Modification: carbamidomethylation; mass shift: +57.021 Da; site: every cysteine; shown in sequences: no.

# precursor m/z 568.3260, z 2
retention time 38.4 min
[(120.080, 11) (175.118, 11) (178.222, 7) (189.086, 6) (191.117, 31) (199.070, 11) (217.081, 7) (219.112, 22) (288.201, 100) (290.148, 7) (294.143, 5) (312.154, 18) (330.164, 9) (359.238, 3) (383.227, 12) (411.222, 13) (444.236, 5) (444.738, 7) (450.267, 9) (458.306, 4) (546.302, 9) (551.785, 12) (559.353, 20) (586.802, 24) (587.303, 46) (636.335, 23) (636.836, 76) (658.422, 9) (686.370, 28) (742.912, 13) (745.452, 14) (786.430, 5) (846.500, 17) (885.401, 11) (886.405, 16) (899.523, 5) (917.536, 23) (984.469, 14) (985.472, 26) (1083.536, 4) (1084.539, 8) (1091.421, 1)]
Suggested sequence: AFATSVTVLAR 0.99
PTMs: none | Formula: C51H86N14O15 | Mass error: -2.0 ppm | Measured neutral mass: 1134.637 Da | Order not shown by the fragments: A1-F2, L9-A10
Assigned peaks: 120.080 is F immonium; 175.118 is y1; 191.117 is a2; 219.112 is b2; 290.148 is b3; 359.238 is y3; 450.267 is y9-H2O++; 458.306 is y4; 559.353 is y5; 658.422 is y6; 745.452 is y7; 846.500 is y8; 899.523 is y9-H2O; 917.536 is y9

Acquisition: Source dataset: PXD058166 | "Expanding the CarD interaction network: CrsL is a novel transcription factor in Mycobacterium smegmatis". Biological source: Mycolicibacterium smegmatis. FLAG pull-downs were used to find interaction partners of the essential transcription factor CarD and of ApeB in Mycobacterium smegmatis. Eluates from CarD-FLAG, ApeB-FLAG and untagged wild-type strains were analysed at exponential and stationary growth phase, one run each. Sample details: material: cells; genotype: ApeB-FLAG; treatment: anhydrotetracycline induction; dose: 10 ng/mL anhydrotetracycline; time: stationary phase (24 h); medium: Middlebrook 7H9 with 0.2% glycerol and 0.05% Tween 80; extract: anti-FLAG immunoprecipitation eluate. Protease: trypsin. MS/MS on Orbitrap Fusion Lumos, fragmentation by HCD.